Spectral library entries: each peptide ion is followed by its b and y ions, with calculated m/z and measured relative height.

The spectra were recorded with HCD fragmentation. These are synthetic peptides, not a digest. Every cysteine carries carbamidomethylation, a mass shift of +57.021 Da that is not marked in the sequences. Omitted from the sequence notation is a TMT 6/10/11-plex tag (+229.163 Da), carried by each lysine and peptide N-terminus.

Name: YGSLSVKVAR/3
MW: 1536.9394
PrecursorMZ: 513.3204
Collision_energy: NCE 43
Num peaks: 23
175.119 999 y1
246.156 130 y2
345.224 100 y3
351.745 30 y4²⁺
393.234 180 b1
401.279 50 y5²⁺
444.795 60 y6²⁺
450.255 160 b2
501.337 70 y7²⁺
537.287 509 b3
544.853 50 y8²⁺
573.364 300 y9²⁺
597.368 689 b7²⁺
646.903 140 b8²⁺
650.371 240 b4
682.421 220 b9²⁺
702.482 50 y4
737.403 280 b5
836.472 120 b6
888.583 100 y6
1001.667 30 y7
1088.699 30 y8
1145.720 80 y9

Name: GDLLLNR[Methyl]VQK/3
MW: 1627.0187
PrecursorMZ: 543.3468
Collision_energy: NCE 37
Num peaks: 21
252.671 50 y2²⁺
287.192 110 b1
376.276 709 y1
387.263 100 y4²⁺
402.219 949 b2
444.285 100 y5²⁺
500.827 110 y6²⁺
504.334 999 y2
513.319 410 b7²⁺
515.303 579 b3
557.369 200 y7²⁺
562.853 60 b8²⁺
603.403 579 y3
613.911 699 y8²⁺
626.882 100 b9²⁺
628.387 739 b4
671.424 80 y9²⁺
741.471 300 b5
855.514 160 b6
887.562 10 y5
1000.646 10 y6

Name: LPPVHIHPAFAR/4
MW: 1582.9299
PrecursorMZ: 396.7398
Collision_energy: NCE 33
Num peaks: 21
175.119 110 y1
246.156 40 y2
281.161 170 y5²⁺
316.844 10 y8³⁺
343.254 999 b1
349.690 40 y6²⁺
387.247 240 b5²⁺
393.224 270 y3
440.307 80 b2
443.789 40 b6²⁺
464.262 350 y4
474.762 60 y8²⁺
512.319 60 b7²⁺
524.296 10 y9²⁺
561.314 380 y5
572.822 10 y10²⁺
636.428 250 b4
698.373 240 y6
773.487 90 b5
811.457 80 y7
886.571 40 b6

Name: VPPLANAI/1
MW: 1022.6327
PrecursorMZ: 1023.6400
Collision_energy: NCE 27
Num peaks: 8
329.239 150 b1
426.291 30 b2
598.356 20 y6
636.428 40 b4
695.409 999 y7
707.465 50 b5
821.508 30 b6
892.545 40 b7

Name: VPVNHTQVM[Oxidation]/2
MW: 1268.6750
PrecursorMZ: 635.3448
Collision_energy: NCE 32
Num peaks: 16
166.053 290 y1
265.122 290 y2
329.239 639 b1
388.734 420 b5²⁺
393.180 80 y3
439.258 739 b6²⁺
503.288 999 b7²⁺
525.360 170 b3
552.822 619 b8²⁺
631.287 50 y5
639.403 869 b4
745.330 40 y6
776.462 440 b5
877.509 340 b6
941.451 240 y8
1005.568 120 b7